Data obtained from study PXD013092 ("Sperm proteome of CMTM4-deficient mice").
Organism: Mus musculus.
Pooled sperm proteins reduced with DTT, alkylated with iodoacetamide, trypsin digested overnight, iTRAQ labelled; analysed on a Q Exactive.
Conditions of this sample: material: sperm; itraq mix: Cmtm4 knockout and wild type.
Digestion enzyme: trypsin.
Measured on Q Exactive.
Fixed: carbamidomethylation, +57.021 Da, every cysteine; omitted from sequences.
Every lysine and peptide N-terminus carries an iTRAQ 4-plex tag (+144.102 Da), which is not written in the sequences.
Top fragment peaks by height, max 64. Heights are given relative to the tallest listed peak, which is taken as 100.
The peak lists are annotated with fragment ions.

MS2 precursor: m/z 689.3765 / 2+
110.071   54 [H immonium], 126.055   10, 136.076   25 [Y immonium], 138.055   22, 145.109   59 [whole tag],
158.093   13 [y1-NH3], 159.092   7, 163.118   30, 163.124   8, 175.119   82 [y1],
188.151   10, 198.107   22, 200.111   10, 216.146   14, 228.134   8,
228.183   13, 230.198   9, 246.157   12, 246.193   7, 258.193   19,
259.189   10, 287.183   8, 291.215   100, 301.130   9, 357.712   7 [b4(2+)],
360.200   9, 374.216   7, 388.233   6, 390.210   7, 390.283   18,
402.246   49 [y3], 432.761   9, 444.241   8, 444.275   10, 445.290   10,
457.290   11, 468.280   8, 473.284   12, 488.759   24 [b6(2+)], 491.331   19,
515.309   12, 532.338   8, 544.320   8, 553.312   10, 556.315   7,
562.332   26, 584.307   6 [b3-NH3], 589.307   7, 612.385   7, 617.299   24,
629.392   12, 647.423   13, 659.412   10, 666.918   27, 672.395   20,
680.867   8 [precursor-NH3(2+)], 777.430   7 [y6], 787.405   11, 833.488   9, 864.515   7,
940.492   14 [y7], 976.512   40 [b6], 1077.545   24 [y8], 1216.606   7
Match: RHYLFDVQR, probability 99%
PTMs: only the fixed ones
Chemical formula: C60[13C]3H96N19[15N]O15
Share of listed intensity explained: 38%
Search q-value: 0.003
Protein match: ATP synthase peripheral stalk subunit b, mitochondrial (Atp5pb, Q9CQQ7)
Position in protein: 163-171
Protein's organism: Mus musculus
Precursor neutral mass: 1376.738 Da
Order not fixed by the main ion series: F5-D6, V7-Q8